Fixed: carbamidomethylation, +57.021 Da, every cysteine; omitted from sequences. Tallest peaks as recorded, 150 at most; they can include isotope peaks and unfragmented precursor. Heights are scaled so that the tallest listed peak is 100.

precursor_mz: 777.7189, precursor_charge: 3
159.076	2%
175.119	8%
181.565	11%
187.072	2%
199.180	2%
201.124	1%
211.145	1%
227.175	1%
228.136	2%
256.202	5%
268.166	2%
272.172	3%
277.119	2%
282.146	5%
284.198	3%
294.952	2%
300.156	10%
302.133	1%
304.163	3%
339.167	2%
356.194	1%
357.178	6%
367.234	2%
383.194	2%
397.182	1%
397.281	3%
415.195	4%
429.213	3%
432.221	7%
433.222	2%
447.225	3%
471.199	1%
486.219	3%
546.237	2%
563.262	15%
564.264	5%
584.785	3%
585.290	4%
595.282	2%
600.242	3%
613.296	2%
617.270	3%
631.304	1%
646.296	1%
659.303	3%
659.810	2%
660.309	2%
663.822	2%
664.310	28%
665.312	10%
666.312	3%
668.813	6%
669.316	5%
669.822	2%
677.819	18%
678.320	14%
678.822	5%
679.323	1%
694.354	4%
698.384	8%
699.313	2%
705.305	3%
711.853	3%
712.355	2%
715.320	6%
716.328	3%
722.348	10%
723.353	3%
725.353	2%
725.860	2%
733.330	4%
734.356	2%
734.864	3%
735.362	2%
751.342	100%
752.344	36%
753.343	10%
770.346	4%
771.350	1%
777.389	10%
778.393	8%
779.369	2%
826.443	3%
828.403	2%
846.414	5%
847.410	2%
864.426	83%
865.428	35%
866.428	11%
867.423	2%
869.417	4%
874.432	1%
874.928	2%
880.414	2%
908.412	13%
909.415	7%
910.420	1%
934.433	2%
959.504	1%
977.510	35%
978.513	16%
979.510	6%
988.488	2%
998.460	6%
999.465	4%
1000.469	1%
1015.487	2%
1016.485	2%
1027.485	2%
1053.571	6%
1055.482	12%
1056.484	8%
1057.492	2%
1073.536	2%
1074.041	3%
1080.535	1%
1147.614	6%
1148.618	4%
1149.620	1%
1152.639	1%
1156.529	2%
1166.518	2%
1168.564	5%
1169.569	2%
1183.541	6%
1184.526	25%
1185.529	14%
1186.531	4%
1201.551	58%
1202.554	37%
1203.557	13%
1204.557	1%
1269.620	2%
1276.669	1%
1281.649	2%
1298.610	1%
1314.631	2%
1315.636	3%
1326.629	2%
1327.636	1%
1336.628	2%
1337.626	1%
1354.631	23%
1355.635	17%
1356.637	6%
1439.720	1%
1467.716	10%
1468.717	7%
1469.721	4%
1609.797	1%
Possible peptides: {"GEK[+42.0106]EVHGEFEK[+42.0106]LLSTMQER": 0.90}
Modified residues: acetylation on K3 and acetylation on K11
Theoretical neutral mass: 2330.1213 Da
Share of listed intensity explained: 73%
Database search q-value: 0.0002
Taxon: Saccharomyces cerevisiae
Order taken from the database: G1-E2
Fragment assignments: a2 159.076 | y1 175.119 | b2 187.072 | internal LL-CO 199.180 | internal LS 201.124 | internal LL 227.175 | internal K[+42.0106]L-CO 256.202 | internal EF 277.119 | internal EK[+42.0106]-H2O 282.146 | internal K[+42.0106]L 284.198 | internal EK[+42.0106] 300.156 | y2 304.163 | b3-H2O 339.167 | b3 357.178 | internal K[+42.0106]LL 397.281 | y3-NH3 415.195 | internal FEK[+42.0106]-H2O 429.213 | y3 432.221 | y3 isotope 433.222 | internal FEK[+42.0106] 447.225 | internal HGEF 471.199 | b4 486.219 | y4-NH3 546.237 | y4 563.262 | y4 isotope 564.264 | b5 585.290 | y5-H2O 646.296 | y5 664.310 | y5 isotope 665.312 | y5 2nd isotope 666.312 | b11-H2O++ 668.813 | b11-H2O++ isotope 669.316 | b11-H2O++ 2nd isotope 669.822 | b11++ 677.819 | b11++ isotope 678.320 | b11++ 2nd isotope 678.822 | b11++ 3rd isotope 679.323 | a6 694.354 | b6 722.348 | b6 isotope 723.353 | b12-H2O++ 725.353 | b12-H2O++ isotope 725.860 | y6-H2O 733.330 | b12++ 734.356 | b12++ isotope 734.864 | b12++ 2nd isotope 735.362 | y6 751.342 | y6 isotope 752.344 | y6 2nd isotope 753.343 | b7 779.369 | y7-H2O 846.414 | y7 864.426 | y7 isotope 865.428 | y7 2nd isotope 866.428 | a8 880.414 | b8 908.412 | b8 isotope 909.415 | b8 2nd isotope 910.420 | y8-H2O 959.504 | y8 977.510 | y8 isotope 978.513 | y8 2nd isotope 979.510 | a9 1027.485 | b9 1055.482 | b9 isotope 1056.484 | b9 2nd isotope 1057.492 | y9 1147.614 | y9 isotope 1148.618 | y9 2nd isotope 1149.620 | a10 1156.529 | b10-H2O 1166.518 | b10 1184.526 | b10 isotope 1185.529 | b10 2nd isotope 1186.531 | y10 1276.669 | a11 1326.629 | a11 isotope 1327.636 | b11-H2O 1336.628 | b11-H2O isotope 1337.626 | b11 1354.631 | b11 isotope 1355.635 | b11 2nd isotope 1356.637 | a12 1439.720 | b12 1467.716 | b12 isotope 1468.717 | b12 2nd isotope 1469.721 | y13 1609.797

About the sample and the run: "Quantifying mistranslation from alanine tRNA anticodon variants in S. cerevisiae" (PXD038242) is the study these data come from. The sample was prepared from Saccharomyces cerevisiae. Recorded for this sample: material: cells; medium: medium lacking leucine and uracil. Protease for the digest: trypsin. Mass spectrometer Orbitrap Eclipse, fragmentation HCD.